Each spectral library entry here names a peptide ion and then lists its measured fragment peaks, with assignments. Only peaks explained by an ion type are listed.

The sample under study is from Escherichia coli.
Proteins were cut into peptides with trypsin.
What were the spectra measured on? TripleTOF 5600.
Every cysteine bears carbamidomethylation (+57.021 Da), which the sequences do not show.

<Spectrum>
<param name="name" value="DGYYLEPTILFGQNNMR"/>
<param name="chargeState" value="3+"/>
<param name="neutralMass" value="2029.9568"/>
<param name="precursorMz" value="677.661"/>
<mz>86.095 120.079 136.075 215.139 306.162 308.123 336.117 406.196 420.201 433.702 490.249 499.181 534.243 612.259 702.303 719.333 723.293 741.313 849.380 866.403 921.400 939.421 979.492 1034.480 1052.494 1092.571 1290.666</mz>
<int>285 185 319 89 67 189 237 84 101 67 67 177 201 67 122 779 88 218 122 1000 134 127 336 101 252 168 370</int>
<ion>"imm L/I" "imm F" "imm Y" "internal TI" "y2" "a3" "b3" "internal YLE" "y3" "y7²⁺" "y8²⁺" "b4" "y4" "b5" "y6-NH3" "y6" "b6-H2O" "b6" "y7-NH3" "y7" "b8-H2O" "b8" "y8" "b9-H2O" "b9" "y9" "y11"</ion>
</Spectrum>
Posterior probability: 99%

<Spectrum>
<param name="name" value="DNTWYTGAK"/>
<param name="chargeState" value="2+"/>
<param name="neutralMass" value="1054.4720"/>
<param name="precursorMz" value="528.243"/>
<mz>376.216 519.736 539.287 725.350 826.407</mz>
<int>235 401 588 941 1000</int>
<ion>"y4" "parent-NH3²⁺" "y5" "y6" "y7"</ion>
</Spectrum>
Posterior probability: 99%

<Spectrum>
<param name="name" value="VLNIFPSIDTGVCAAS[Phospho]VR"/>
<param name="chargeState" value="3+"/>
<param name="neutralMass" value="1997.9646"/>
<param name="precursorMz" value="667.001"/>
<mz>327.197 372.143 414.253 440.292 485.290 570.324 583.261 587.351 645.322 657.827 726.264 731.376 743.293 771.451 801.416 902.462 1157.630</mz>
<int>448 286 430 500 714 234 378 428 1000 448 357 428 521 143 520 162 214</int>
<ion>"b3" "y6²⁺" "y4-H3PO4" "b4" "y5-H3PO4" "b5-NH3" "y5" "b5" "y6-H3PO4" "y13-H3PO4²⁺" "y6-NH3" "y14-H3PO4²⁺" "y6" "b7" "y8-H3PO4" "y9-H3PO4" "b11"</ion>
</Spectrum>
Posterior probability: 99%

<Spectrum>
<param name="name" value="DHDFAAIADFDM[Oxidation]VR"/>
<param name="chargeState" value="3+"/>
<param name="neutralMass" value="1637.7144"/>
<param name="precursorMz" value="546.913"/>
<mz>86.095 120.079 175.120 235.108 253.093 263.102 274.190 342.165 350.106 357.224 368.123 385.678 421.223 487.197 515.186 518.240 536.254 558.231 586.232 619.323 657.265 683.323 742.360 752.339 770.332 798.360 869.375 956.413</mz>
<int>142 125 47 64 123 64 40 47 72 89 190 43 103 34 111 27 194 34 190 86 1000 210 34 30 99 385 27 69</int>
<ion>"imm L/I" "imm F" "y1" "internal DF-CO" "b2" "internal DF" "y2" "y5²⁺" "b3-H2O" "y3-CH4SO" "b3" "b7²⁺" "y3" "a4" "b4" "y4-H2O" "y4" "a5" "b5" "y5-CH4SO" "b6" "y5" "a7" "b7-H2O" "b7" "y6" "y7" "b9"</ion>
</Spectrum>
Posterior probability: 99%